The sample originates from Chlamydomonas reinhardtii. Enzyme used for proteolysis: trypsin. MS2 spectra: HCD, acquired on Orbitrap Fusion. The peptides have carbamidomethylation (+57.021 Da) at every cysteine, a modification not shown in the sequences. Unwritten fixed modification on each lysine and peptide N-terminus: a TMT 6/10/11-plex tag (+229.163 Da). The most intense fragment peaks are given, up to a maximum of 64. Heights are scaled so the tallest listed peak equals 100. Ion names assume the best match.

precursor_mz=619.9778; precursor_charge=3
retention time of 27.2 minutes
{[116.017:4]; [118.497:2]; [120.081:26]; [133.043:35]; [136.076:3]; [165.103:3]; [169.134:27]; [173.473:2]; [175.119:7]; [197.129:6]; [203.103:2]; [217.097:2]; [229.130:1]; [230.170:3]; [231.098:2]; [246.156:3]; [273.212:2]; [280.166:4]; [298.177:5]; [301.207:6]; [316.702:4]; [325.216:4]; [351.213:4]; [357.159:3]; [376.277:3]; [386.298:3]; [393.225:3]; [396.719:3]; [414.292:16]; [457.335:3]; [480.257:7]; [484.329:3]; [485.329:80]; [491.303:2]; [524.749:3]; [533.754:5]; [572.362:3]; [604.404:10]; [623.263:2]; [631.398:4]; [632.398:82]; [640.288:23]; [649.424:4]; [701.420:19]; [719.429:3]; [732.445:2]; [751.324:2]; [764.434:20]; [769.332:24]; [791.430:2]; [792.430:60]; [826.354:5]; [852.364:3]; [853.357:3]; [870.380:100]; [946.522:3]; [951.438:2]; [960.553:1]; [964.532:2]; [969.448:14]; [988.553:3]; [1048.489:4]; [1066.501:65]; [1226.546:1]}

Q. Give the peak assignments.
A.
| m/z | ion |
|---|---|
| 175.12 | y_1 |
| 246.16 | y_2 |
| 393.23 | y_3 |
| 480.26 | y_4 |
| 640.29 | y_5 |
| 769.33 | y_6 |
| 870.38 | y_7 |
| 969.45 | y_8 |
| 1066.50 | y_9 |
| 533.75 | y_9++ |
| 301.21 | b_1 |
| 414.29 | b_2 |
| 485.33 | b_3 |
| 632.40 | b_4 |
| 792.43 | b_5 |
| 988.55 | b_7 |
| 229.13 | y_2-NH3 |
| 623.26 | y_5-NH3 |
| 751.32 | y_6-H2O |
| 852.36 | y_7-H2O |
| 853.36 | y_7-NH3 |
| 951.44 | y_8-H2O |
| 1048.49 | y_9-H2O |
| 524.75 | y_9-H2O++ |
| 273.21 | a_1 |
| 386.30 | a_2 |
| 457.34 | a_3 |
| 604.40 | a_4 |
| 764.43 | a_5 |
| 960.55 | a_7 |
| 169.13 | internal PV-CO |
| 197.13 | internal PV |
| 203.10 | internal TE-CO |
| 231.10 | internal TE |
| 280.17 | internal PVT-H2O |
| 298.18 | internal PVT |
| 357.16 | internal CPV |
| 120.08 | immonium F |
| 133.04 | immonium C(cam) |
| 230.17 | whole tag |

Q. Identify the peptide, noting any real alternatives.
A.
- AIAFCPVTECSFAR [0.99]

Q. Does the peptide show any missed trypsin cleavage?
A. No missed sites.

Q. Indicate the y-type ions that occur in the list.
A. y1, y2, y3, y4, y5, y6, y7, y8 and y9.

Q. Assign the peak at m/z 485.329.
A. m/z 485.329 represents b_3, namely the first 3 residues (AIA), charge 1+.

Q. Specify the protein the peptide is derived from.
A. Ribosomal protein S1 homologue (S1, Q70DX8), residues 164 to 177.